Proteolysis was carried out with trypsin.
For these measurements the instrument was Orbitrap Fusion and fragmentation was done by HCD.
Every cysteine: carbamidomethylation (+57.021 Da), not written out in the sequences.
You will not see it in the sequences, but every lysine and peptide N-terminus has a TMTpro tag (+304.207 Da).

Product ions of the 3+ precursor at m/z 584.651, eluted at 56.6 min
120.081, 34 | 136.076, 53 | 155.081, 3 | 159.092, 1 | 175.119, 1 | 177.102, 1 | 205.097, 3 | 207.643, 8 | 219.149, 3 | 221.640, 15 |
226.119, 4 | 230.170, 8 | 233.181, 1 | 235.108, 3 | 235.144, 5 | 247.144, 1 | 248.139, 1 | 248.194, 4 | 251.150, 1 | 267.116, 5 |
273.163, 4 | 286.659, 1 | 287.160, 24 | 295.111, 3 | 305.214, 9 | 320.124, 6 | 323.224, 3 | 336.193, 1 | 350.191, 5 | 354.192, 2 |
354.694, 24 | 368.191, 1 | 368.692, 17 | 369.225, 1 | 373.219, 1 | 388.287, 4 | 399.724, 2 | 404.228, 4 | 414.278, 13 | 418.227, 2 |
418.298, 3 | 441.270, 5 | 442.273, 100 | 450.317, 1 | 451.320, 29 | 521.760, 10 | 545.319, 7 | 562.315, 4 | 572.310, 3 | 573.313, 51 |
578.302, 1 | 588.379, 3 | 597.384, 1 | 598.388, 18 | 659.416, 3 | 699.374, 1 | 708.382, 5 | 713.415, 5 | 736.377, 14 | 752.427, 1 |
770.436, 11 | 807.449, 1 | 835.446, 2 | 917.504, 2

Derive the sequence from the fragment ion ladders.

The uncharged mass of the precursor at m/z 584.651 (3+) is 1750.931 Da.

We read the y series from the C-terminus, starting from water plus a proton (19.018):
y1 451.320: +432.302 = K(+304.21)
y2 598.388: +147.068 = F
y3 713.415: +115.027 = D
y4 770.436: +57.021 = G
y5 917.504: +147.068 = F
From the end of the y ladder to the whole peptide (MH+): 834.43 = an unread stretch

b ions read from the N-terminal end; the starting point is a proton (1.007):
b1 442.273: +441.266 = H with the terminal +304.21
b2 573.313: +131.040 = M
b3 736.377: +163.064 = Y
b4 835.446: +99.069 = V

Matched to HMYVFGDFK, 1750.936 Da calc.

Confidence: very high, 99%
Fragment ions: immonium F = 120.081, immonium Y = 136.076, int FG-CO = 177.102, int FG = 205.097, int VF-CO = 219.149, b1^2 = 221.640, int VF = 247.144, int MY-CO = 267.116, b2^2 = 287.160, int MY = 295.111, whole tag = 305.214, int FGD = 320.124, b3^2 = 368.692, a1 = 414.278, b4^2 = 418.227, b1 = 442.273, y1 = 451.320, a2 = 545.319, b2 = 573.313, y2 = 598.388, a3 = 708.382, y3 = 713.415, b3 = 736.377, y4-H2O = 752.427, y4 = 770.436, a4 = 807.449, b4 = 835.446, y5 = 917.504